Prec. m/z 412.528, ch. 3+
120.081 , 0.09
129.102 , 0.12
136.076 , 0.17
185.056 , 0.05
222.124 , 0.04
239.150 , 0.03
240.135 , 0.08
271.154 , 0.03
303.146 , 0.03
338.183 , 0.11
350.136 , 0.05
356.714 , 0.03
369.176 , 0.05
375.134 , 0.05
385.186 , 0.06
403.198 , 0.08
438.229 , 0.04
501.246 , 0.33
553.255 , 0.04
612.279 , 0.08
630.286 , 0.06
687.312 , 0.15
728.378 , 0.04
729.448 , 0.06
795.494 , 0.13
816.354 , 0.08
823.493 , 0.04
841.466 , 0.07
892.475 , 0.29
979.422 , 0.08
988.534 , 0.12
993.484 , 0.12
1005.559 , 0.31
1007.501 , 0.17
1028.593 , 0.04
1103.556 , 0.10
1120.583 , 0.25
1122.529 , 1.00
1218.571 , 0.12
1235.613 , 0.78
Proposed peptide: QKYEGEYRY (confident)
Chemical formula: C56H78N14O18
Calculated mass: 1234.5619 Da
Explained intensity: 25%
Cleavages seen: 6 of 8
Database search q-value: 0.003
Protein match: ATP-binding cassette sub-family D member 3 (ABCD3, P28288)
Organism: Homo sapiens
Precursor neutral mass: 1234.562 Da
Fragment annotation:
120.08  b2-H2O++
136.08  imm Y
239.15  b2-H2O
240.14  b2-NH3
338.18  y2
350.14  internal YEG
403.20  b3-NH3
501.25  y3
612.28  y4-H2O
630.29  y4
687.31  y5
816.35  y6
979.42  y7

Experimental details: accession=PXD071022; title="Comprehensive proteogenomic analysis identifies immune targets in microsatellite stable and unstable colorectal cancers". The biological material was derived from Homo sapiens. The sample: material: primary tumor tissue (colon); clinical group: colorectal adenocarcinoma; extract: HLA class I peptides (W6/32 immunoprecipitation). Digestion protocol: none (no protease). The measurements were made on Orbitrap Ascend.